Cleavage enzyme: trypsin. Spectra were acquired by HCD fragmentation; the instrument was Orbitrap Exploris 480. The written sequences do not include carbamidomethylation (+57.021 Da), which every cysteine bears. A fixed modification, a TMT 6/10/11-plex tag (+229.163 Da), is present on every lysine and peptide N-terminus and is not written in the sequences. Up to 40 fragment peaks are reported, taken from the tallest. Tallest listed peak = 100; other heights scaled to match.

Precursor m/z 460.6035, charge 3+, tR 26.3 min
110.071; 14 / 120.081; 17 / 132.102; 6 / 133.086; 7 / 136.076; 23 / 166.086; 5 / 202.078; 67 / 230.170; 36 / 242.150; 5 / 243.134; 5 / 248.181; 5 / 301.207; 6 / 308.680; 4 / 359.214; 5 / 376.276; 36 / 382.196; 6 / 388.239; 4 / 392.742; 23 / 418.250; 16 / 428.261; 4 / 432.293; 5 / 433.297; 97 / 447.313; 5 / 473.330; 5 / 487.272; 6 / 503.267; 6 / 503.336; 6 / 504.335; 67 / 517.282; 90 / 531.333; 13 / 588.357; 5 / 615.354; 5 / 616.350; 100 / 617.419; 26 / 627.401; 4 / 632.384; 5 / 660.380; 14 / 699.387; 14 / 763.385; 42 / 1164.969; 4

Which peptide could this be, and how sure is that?
ATDVM(ox)LAGK
Assignment confidence: confident

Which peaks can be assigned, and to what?
ion	m/z
b4	616.350
y2	433.297
b3	517.282
y3	504.335
b5	763.385
y1	376.276
whole tag	230.170
y4	617.419
b5-CH4SO	699.387
b1	301.207
a4	588.357
int LAG	242.150

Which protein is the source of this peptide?
Adenosylhomocysteinase (ahcY, A0AAD1DUZ9, Chryseobacterium indologenes), residues 211 to 219; number of other genes with the same peptide: 1.

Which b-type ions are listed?
b1, b3, b4 and b5.

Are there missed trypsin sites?
Missed sites: 0.